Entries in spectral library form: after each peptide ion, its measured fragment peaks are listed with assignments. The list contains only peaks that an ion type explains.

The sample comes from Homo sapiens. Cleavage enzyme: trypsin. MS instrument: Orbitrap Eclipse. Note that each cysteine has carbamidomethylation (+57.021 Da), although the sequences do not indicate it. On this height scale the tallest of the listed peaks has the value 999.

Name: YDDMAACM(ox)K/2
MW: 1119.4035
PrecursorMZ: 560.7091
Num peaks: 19
104.052 87 immonium M
129.102 214 y1-H2O
136.075 999 immonium Y
147.113 99 y1
251.103 244 a2
279.097 403 b2
294.151 150 y2
394.125 534 b3
454.179 168 y3
461.218 166 y4-CH4SO
525.216 239 y4
532.258 217 y5-CH4SO
596.252 378 y5
663.298 181 y6-CH4SO
727.291 170 y6
778.322 355 y7-CH4SO
842.321 401 y7
893.351 298 y8-CH4SO
957.347 326 y8
Match probability: 99%

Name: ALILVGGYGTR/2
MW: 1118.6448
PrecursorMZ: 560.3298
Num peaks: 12
86.096 552 immonium L/I
136.075 131 immonium Y
157.133 136 a2
175.119 109 y1
185.128 239 b2
298.212 460 b3
411.298 142 b4
553.270 133 y5
610.295 999 y6
709.363 868 y7
822.447 775 y8
935.533 193 y9
Match probability: 99%